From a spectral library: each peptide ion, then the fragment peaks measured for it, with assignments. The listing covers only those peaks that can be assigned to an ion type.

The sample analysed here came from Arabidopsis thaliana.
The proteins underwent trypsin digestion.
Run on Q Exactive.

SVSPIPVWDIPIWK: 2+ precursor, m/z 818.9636
371.195	62	b(4)
466.267	21	b(5)-H2O
484.280	30	b(5)
498.239	99	int PVWD
543.331	323	y(4)
577.326	247	y(9)(2+)
611.324	73	int PVWDI
656.418	88	y(5)
708.376	30	int PIPVWD
771.443	54	y(6)
957.527	225	y(7)
1056.596	59	y(8)
1153.646	999	y(9)
1363.781	99	y(11)
Certainty: 0.99

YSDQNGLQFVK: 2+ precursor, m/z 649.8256
393.248	350	y(3)
504.282	181	y(4)-NH3
521.313	283	y(4)
634.396	120	y(5)
691.420	509	y(6)
788.437	114	y(7)-NH3
805.463	723	y(7)
916.493	488	y(8)-NH3
933.520	234	y(8)
1048.546	800	y(9)
1118.556	251	y(10)-NH3
1135.578	999	y(10)
Certainty: 0.99